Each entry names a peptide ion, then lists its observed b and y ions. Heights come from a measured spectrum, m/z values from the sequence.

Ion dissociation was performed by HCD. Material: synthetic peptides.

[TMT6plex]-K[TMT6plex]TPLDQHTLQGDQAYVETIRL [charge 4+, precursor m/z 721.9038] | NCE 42
288.203	50 <y2>
294.218	40 <b1++>
344.742	80 <b2++>
401.287	40 <y3>
426.924	90 <b7+++>
449.810	60 <b4++>
460.606	150 <b8+++>
498.301	20 <b9+++>
502.335	120 <y4>
507.323	999 <b5++>
540.987	50 <b10+++>
559.994	30 <b11+++>
571.353	699 <b6++>
587.428	50 <b1>
598.337	80 <b12+++>
631.377	180 <y5>
639.882	140 <b7++>
641.023	20 <b13+++>
688.476	40 <b2>
690.406	80 <b8++>
730.446	160 <y6>
746.948	20 <b9++>
810.977	10 <b10++>
893.509	140 <y7>
897.002	40 <b12++>
964.546	110 <y8>
1013.640	100 <b5>
1092.605	60 <y9>
1141.698	60 <b6>
1207.632	20 <y10>
1264.653	60 <y11>
1392.712	20 <y12>

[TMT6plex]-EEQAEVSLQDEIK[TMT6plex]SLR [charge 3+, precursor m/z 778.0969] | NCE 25
175.119	240 <y1>
359.213	110 <b1>
366.750	60 <y4++>
423.292	250 <y5++>
487.813	999 <y6++>
488.255	130 <b2>
545.327	70 <y7++>
687.351	80 <b4>
709.414	110 <y10++>
758.948	290 <y11++>
816.394	280 <b5>
823.470	100 <y12++>
915.462	160 <b6>
923.018	170 <y14++>
979.528	140 <b13++>
987.539	210 <y15++>
1002.494	120 <b7>
1023.044	80 <b14++>
1079.586	350 <b15++>
1358.664	420 <b10>
1487.706	120 <b11>

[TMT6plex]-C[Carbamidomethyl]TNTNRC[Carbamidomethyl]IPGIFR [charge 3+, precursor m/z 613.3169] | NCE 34
175.119	809 <y1>
295.176	140 <y5++>
322.187	70 <y2>
390.201	100 <b1>
488.745	240 <b6++>
491.249	50 <b2>
492.293	60 <y4>
509.784	70 <y8++>
566.806	50 <y9++>
568.761	180 <b7++>
589.346	999 <y5>
605.291	150 <b3>
617.330	60 <y10++>
625.303	280 <b8++>
702.340	729 <b10++>
706.339	120 <b4>
724.875	110 <y12++>
758.882	420 <b11++>
820.382	90 <b5>
832.416	340 <b12++>
862.460	230 <y7>

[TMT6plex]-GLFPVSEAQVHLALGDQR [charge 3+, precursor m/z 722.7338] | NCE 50
175.119	220 <y1>
287.192	380 <b1>
303.178	719 <y2>
400.276	779 <b2>
475.226	20 <y4>
547.344	999 <b3>
588.310	20 <y5>
644.397	40 <b4>
659.347	50 <y6>
743.465	90 <b5>
772.431	30 <y7>
830.497	50 <b6>
909.490	10 <y8>
959.540	40 <b7>
1030.577	20 <b8>